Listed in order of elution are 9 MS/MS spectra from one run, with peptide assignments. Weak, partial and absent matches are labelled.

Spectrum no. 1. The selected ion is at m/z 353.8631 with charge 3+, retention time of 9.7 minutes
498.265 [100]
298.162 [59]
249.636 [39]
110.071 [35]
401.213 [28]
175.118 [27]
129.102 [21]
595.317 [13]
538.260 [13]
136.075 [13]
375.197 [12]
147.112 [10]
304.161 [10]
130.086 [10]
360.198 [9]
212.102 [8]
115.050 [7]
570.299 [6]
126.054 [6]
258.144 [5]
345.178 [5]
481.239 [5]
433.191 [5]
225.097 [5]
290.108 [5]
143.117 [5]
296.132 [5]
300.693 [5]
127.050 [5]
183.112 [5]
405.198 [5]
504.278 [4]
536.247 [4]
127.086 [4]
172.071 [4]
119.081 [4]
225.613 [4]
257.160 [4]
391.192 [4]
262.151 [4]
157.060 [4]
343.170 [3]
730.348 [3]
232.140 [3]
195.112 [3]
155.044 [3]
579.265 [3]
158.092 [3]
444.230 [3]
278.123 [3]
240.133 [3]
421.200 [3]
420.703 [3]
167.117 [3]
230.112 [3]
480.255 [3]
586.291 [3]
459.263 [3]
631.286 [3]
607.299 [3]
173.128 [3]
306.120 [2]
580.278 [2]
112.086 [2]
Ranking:
* KESDIRPSK	60%
* something unlisted	40%
Neutral mass: 1058.567 Da
Fragment matches: y_1-H2O (129.102), y_1 (147.112), y_1-NH3 (130.086), b_2 (258.144), b_3 (345.178), y_5^2 (300.693), b_2-H2O (240.133), Imm-R-NH3 (112.086)

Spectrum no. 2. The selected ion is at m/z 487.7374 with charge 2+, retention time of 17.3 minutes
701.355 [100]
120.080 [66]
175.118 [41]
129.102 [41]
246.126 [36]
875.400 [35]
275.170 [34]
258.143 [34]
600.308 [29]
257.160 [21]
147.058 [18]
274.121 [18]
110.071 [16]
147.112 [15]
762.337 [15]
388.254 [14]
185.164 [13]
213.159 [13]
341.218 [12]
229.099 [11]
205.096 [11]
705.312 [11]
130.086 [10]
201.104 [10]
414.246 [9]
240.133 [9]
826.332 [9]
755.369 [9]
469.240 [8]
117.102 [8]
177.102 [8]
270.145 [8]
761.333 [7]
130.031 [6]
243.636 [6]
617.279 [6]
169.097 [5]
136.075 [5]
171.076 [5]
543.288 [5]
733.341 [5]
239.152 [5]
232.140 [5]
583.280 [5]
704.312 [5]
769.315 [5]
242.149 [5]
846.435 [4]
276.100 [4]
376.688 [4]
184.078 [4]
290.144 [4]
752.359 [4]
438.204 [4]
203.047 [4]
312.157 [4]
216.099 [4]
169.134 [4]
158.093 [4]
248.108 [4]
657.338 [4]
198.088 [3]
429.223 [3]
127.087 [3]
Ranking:
* VC[+71.0371]TNPVDR	90%
Neutral mass: 973.460 Da
Fragment matches: y_6 (701.355), y_1 (175.118), a_2 (246.126), y_7 (875.400), y_5 (600.308), b_2 (274.121), y_4-NH3 (469.240), y_4^2 (243.636), y_5-NH3 (583.280), y_2 (290.144), y_7^2 (438.204), PVD internal (312.157), y_1-NH3 (158.093)

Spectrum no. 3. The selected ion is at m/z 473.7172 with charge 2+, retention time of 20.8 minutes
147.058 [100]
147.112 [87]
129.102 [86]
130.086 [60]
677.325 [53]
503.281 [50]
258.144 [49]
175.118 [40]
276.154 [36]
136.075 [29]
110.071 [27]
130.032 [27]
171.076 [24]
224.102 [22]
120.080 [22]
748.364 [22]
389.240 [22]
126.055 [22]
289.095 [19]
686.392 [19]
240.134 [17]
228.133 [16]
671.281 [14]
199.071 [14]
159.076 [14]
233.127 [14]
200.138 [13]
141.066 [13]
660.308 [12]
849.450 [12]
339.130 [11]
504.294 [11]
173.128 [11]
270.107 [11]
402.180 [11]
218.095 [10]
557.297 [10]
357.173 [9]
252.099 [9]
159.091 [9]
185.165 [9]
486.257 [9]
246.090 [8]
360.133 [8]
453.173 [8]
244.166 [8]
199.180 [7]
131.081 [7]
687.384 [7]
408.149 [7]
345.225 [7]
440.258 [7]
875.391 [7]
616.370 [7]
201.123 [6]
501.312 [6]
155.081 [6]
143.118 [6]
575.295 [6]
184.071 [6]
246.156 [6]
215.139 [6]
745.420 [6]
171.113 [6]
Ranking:
* [-17.0265]-QSAC[+71.0371]NLEK	90%
Neutral mass: 945.420 Da
Fragment matches: y_1 (147.112), y_1-H2O (129.102), y_1-NH3 (130.086), y_5 (677.325), y_4 (503.281), y_2-H2O (258.144), y_2 (276.154), a_2 (171.076), y_6 (748.364), y_3 (389.240), b_6 (671.281), b_2 (199.071), b_3 (270.107), C[+71.0371]NL internal (402.180), NLE internal (357.173), b_3-H2O (252.099), y_4-NH3 (486.257), AC[+71.0371]N internal (360.133)

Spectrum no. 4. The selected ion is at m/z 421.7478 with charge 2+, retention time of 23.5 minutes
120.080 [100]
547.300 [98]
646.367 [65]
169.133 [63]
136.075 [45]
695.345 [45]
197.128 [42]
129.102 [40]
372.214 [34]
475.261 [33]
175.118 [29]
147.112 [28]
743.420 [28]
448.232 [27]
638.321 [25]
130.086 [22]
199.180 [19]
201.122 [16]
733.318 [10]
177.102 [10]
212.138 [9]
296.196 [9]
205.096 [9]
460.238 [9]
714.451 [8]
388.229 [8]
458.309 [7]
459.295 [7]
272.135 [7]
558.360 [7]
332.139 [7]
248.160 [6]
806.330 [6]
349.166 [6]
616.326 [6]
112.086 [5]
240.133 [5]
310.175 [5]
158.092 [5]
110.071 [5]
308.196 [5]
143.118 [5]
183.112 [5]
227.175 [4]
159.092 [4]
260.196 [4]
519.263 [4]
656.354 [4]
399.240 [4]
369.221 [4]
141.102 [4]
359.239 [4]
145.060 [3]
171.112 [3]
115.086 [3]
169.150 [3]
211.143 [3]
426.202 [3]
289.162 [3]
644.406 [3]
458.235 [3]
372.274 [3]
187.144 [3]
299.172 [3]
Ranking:
* VPVVVC[+71.0371]R	90%
Neutral mass: 841.481 Da
Fragment matches: y_4 (547.300), y_5 (646.367), a_2 (169.133), b_2 (197.128), y_6^2 (372.214), y_1 (175.118), y_6 (743.420), y_3 (448.232), b_3 (296.196), y_2-NH3 (332.139), y_2 (349.166), Imm-R-NH3 (112.086), y_1-NH3 (158.092)
Likely also present: FGYSVNR (2+), giving b_2 (205.096), y_2 (289.162), y_3 (388.229), y_4 (475.261), y_5 (638.321), y_6 (695.345)

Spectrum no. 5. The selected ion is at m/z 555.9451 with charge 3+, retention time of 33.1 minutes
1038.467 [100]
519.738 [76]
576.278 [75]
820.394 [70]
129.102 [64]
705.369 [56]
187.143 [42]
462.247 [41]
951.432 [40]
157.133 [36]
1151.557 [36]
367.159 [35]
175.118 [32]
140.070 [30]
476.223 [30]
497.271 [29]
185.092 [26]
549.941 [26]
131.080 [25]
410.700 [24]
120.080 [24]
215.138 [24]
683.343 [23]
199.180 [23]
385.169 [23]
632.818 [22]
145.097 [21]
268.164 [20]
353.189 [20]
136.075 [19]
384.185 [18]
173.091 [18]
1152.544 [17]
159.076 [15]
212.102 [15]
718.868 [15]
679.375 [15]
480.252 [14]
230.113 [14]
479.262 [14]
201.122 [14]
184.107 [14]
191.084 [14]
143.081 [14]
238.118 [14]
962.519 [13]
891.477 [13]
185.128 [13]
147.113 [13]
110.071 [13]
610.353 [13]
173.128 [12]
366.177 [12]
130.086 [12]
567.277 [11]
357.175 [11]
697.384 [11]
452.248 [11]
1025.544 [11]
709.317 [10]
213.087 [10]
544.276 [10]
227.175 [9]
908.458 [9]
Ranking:
* QTATILSMDKDC[+71.0371]LR	90%
Neutral mass: 1664.813 Da
Fragment matches: y_8 (1038.467), y_8^2 (519.738), y_9^2 (576.278), y_6 (820.394), y_5 (705.369), TI-CO internal (187.143), y_3 (462.247), y_7 (951.432), y_9 (1151.557), y_1 (175.118), y_7^2 (476.223), b_5-H2O (497.271), prec-H2O^3 (549.941), y_6^2 (410.700), TI internal (215.138), y_11^2 (683.343), IL-CO internal (199.180), b_4-NH3 (385.169), y_10^2 (632.818), TA-CO internal (145.097), y_5^2 (353.189), b_4-H2O (384.185), TA internal (173.091), b_2-H2O (212.102), y_12^2 (718.868), b_2 (230.113), LS internal (201.122), b_6-H2O (610.353), LS-CO internal (173.128), y_9-H2O^2 (567.277), b_7-H2O (697.384), b_2-NH3 (213.087), IL internal (227.175)

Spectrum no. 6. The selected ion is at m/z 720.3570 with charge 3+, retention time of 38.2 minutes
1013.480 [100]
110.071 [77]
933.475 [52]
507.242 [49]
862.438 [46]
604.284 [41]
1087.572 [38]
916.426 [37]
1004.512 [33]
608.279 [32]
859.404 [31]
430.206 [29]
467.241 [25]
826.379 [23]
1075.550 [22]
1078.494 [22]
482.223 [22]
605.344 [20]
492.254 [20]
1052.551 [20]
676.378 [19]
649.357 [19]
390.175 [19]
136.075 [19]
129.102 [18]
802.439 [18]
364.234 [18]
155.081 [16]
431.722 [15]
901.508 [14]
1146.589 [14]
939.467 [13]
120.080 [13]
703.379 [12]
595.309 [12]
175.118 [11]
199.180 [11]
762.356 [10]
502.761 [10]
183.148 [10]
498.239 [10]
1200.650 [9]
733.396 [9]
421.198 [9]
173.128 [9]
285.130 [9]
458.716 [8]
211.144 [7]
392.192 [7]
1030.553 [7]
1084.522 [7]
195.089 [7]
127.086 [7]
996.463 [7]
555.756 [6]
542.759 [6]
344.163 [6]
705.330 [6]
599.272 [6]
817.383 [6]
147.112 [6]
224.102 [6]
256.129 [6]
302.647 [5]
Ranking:
* [+42.0106]-AALGHLAGEAAAAPGPGTPC[+71.0371]ASR	90%
Neutral mass: 2158.049 Da
Fragment matches: y_10 (1013.480), Imm-H (110.071), b_10 (933.475), b_9 (862.438), y_5 (604.284), y_9 (916.426), b_11 (1004.512), y_8 (859.404), y_8^2 (430.206), b_10^2 (467.241), b_12 (1075.550), b_6 (605.344), b_5 (492.254), b_7 (676.378), PG internal (155.081), b_9^2 (431.722), b_13 (1146.589), y_1 (175.118), y_7 (762.356), b_11^2 (502.761), y_10-H2O^2 (498.239), b_8 (733.396), y_8-H2O^2 (421.198), y_9^2 (458.716), y_11 (1084.522), GH internal (195.089), PG-CO internal (127.086), y_10-NH3 (996.463), y_11^2 (542.759), y_6-H2O^2 (344.163), y_6 (705.330), PGT internal (256.129), y_5^2 (302.647)

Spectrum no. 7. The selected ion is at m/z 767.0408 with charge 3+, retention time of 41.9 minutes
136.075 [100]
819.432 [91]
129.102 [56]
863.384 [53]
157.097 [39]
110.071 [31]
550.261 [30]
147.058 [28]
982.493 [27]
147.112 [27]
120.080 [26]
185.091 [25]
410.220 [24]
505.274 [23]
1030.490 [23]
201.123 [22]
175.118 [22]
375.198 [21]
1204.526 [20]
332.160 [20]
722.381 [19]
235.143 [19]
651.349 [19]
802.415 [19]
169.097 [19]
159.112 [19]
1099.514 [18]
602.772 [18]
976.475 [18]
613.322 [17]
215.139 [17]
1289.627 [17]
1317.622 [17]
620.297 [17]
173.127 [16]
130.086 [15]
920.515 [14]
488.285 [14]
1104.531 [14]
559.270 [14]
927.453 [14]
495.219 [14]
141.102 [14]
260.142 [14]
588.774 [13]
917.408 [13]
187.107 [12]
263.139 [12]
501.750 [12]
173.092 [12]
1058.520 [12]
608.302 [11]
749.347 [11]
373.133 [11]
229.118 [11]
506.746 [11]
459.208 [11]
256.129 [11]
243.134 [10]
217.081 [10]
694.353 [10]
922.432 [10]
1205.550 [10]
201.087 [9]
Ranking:
* SPADQDRFIC[+71.0371]IYPAYLNNK	90%
Neutral mass: 2298.101 Da
Fragment matches: Imm-Y (136.075), y_7 (819.432), y_1-H2O (129.102), a_2 (157.097), y_8 (982.493), y_1 (147.112), Imm-F (120.080), b_2 (185.091), y_7^2 (410.220), b_9 (1030.490), y_3 (375.198), b_10 (1204.526), YPA internal (332.160), y_6 (722.381), y_5 (651.349), PA internal (169.097), b_10^2 (602.772), a_11 (1289.627), b_11 (1317.622), y_1-NH3 (130.086), y_4 (488.285), YPAY internal (495.219), PA-CO internal (141.102), b_8 (917.408), b_9-H2O^2 (506.746), b_8^2 (459.208), b_3 (256.129)

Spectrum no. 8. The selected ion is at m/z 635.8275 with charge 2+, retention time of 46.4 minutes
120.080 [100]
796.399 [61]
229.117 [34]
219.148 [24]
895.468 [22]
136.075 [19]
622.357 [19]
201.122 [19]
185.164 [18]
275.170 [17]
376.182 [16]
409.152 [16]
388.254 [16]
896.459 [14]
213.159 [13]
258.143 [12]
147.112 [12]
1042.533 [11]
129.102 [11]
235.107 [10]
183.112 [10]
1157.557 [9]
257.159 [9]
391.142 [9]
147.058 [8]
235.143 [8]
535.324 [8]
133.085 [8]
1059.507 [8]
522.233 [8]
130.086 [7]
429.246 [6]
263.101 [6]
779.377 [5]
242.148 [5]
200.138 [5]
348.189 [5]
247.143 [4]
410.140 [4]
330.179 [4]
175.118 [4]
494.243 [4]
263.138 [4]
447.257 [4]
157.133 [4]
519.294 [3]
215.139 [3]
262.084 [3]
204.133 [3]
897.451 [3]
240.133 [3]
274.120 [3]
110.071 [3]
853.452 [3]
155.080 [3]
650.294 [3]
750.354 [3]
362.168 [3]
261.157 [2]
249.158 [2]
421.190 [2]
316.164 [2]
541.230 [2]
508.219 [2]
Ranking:
* LDFVC[+71.0371]SFLQK	90%
Neutral mass: 1269.640 Da
Fragment matches: Imm-F (120.080), y_6 (796.399), b_2 (229.117), FV-CO internal (219.148), y_7 (895.468), y_5 (622.357), a_2 (201.122), y_2 (275.170), b_3 (376.182), C[+71.0371]SF internal (409.152), y_3 (388.254), y_2-NH3 (258.143), y_1 (147.112), y_8 (1042.533), y_1-H2O (129.102), SF internal (235.107), y_9 (1157.557), y_2-H2O (257.159), C[+71.0371]SF-H2O internal (391.142), y_4 (535.324), C[+71.0371]SFL internal (522.233), y_1-NH3 (130.086), DF internal (263.101), y_6-NH3 (779.377), LQ internal (242.148), a_3 (348.189), FV internal (247.143), C[+71.0371]S internal (262.084), VC[+71.0371] internal (274.120), DFV internal (362.168), FL internal (261.157), FVC[+71.0371] internal (421.190), FVC[+71.0371]S internal (508.219)

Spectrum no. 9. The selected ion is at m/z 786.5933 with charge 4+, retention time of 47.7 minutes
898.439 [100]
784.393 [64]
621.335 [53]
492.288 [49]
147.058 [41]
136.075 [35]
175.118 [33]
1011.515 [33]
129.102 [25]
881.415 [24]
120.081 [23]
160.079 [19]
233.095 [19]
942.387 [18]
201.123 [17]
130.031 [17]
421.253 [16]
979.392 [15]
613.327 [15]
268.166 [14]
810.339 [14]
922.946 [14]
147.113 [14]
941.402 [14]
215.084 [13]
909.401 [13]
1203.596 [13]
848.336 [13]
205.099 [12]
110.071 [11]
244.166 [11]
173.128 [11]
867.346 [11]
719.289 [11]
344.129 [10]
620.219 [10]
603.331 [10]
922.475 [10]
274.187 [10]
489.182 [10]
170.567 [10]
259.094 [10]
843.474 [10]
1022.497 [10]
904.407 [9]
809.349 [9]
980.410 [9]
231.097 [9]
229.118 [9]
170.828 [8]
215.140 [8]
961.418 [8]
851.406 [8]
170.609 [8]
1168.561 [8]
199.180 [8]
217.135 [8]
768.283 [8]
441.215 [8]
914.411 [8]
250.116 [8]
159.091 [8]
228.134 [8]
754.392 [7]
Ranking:
* MTEEEVEMLVAGHEDSNGC[+71.0371]INYEAFVR	90%
Neutral mass: 3142.344 Da
Fragment matches: y_7 (898.439), y_6 (784.393), y_5 (621.335), y_4 (492.288), Imm-Y (136.075), y_1 (175.118), y_8 (1011.515), y_7-NH3 (881.415), Imm-F (120.081), b_2 (233.095), b_17-H2O^2 (942.387), EV-CO internal (201.123), y_3 (421.253), y_16^2 (941.402), b_2-H2O (215.084), b_7 (848.336), a_2 (205.099), Imm-H (110.071), b_6 (719.289), b_3-H2O (344.129), b_5 (620.219), y_5-H2O (603.331), y_2 (274.187), TEEE internal (489.182), EE internal (259.094), TE internal (231.097), EV internal (229.118), y_9-NH3 (1168.561), y_7-NH3^2 (441.215), IN internal (228.134)

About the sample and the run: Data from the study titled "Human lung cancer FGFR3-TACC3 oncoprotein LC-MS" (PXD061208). Source organism: Homo sapiens. The study looks for interaction partners that may mediate oncogenesis driven by the FGFR3-TACC3 fusion in lung cancer. FLAG immunoprecipitates from A549 cells expressing FGFR3 or one of two FGFR3-TACC3 fusion variants (FTS, FTL) were analysed by label-free quantitative proteomics. Experimental condition: strain: A549; material: cell lysate immunoprecipitate; genotype: FGFR3 overexpression; extract: anti-FLAG immunoprecipitation. Digestion was done with trypsin. Setup: Orbitrap Exploris 480, HCD.